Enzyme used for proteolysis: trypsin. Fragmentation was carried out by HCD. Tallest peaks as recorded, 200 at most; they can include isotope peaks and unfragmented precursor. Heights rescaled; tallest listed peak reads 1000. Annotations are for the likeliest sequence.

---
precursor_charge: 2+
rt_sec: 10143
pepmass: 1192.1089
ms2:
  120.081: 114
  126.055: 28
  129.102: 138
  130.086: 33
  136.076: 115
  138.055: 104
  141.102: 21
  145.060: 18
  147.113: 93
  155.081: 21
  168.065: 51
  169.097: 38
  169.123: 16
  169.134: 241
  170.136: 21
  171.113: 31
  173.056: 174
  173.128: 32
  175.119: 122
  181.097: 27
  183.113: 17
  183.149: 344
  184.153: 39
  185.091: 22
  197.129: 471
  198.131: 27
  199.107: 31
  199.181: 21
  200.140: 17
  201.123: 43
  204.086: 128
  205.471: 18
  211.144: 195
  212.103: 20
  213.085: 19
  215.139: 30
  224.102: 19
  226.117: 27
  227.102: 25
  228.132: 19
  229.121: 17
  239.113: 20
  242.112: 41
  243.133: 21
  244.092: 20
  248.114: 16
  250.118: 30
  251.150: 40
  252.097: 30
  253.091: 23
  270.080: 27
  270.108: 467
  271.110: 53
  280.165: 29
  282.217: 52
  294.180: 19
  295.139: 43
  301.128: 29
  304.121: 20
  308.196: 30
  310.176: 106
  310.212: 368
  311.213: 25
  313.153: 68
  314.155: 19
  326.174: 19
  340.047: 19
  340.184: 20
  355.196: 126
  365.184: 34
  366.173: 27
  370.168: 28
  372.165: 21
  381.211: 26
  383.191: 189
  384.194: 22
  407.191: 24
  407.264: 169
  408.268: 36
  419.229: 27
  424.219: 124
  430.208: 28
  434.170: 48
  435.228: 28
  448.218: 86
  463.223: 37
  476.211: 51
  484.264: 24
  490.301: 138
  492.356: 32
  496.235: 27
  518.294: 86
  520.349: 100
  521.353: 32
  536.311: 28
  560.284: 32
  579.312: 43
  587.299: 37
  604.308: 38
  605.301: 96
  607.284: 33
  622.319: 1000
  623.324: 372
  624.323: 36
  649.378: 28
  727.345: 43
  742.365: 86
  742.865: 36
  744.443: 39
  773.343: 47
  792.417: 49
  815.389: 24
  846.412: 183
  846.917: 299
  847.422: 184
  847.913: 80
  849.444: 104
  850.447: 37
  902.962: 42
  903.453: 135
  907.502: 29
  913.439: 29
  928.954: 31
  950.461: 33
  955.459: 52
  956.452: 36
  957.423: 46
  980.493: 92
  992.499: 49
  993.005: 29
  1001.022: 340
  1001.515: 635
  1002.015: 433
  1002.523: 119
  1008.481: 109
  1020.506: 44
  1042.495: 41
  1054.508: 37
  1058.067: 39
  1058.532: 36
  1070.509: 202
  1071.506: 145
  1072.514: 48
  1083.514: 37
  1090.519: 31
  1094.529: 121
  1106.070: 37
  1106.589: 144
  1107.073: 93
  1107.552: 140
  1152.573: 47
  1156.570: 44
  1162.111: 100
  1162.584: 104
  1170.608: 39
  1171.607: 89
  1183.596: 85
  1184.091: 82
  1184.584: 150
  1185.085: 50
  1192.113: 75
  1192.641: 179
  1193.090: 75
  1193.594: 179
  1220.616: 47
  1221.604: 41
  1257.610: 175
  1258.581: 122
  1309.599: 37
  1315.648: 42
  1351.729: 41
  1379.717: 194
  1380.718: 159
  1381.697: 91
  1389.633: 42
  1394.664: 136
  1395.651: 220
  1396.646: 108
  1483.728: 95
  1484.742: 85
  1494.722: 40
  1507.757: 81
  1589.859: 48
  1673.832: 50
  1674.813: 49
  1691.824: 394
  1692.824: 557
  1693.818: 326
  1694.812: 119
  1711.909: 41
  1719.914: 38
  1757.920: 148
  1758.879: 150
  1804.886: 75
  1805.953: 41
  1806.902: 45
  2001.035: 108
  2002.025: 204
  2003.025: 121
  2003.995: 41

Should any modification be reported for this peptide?
Yes, it has carbamylation on the N-terminus.

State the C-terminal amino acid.
The residue is lysine (K).

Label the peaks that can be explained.
  147.113 y1
  310.176 y2
  424.219 y3
  622.319 y5
  792.417 y7
  849.444 y8
  980.493 y9
  1094.529 y10
  1257.610 y11
  1394.664 y12
  1691.824 y15
  846.412 y15^2+
  1804.886 y16
  902.962 y16^2+
  2001.035 y18
  1001.022 y18^2+
  1106.070 y20^2+
  173.056 b1
  270.108 b2
  383.191 b3
  579.312 b5
  129.102 y1-H2O
  130.086 y1-NH3
  407.191 y3-NH3
  604.308 y5-H2O
  605.301 y5-NH3
  1673.832 y15-H2O
  1674.813 y15-NH3
  992.499 y18-NH3^2+
  252.097 b2-H2O
  365.184 b3-H2O
  145.060 a1
  242.112 a2
  355.196 a3
  1183.596 precursor-NH3^2+
  1192.113 precursor^2+
  228.132 internal-GGI
  295.139 internal-PTN-H2O
  308.196 internal-PIP
  310.212 internal-IPV
  313.153 internal-PTN
  407.264 internal-PIPV
  476.211 internal-PTNY
  520.349 internal-PIPVL
  136.076 immonium Y
  271.110 b2 M+1
  311.213 internal-IPV M+1
  314.155 internal-PTN M+1
  384.194 b3 M+1
  408.268 internal-PIPV M+1
  521.353 internal-PIPVL M+1
  623.324 y5 M+1
  624.323 y5 M+2
  846.917 y15^2+ M+1
  847.422 y15^2+ M+2
  850.447 y8 M+1
  993.005 y18-NH3^2+ M+1
  1001.515 y18^2+ M+1
  1002.015 y18^2+ M+2
  1002.523 y18^2+ M+3
  1184.091 precursor-NH3^2+ M+1
  1184.584 precursor-NH3^2+ M+2
  1185.085 precursor-NH3^2+ M+3
  1692.824 y15 M+1
  1693.818 y15 M+2
  1694.812 y15 M+3
  2002.025 y18 M+1
  2003.025 y18 M+2

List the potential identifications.
[Carbamyl]-EPIPVLPTVHYNMGGIPTNYK, 99%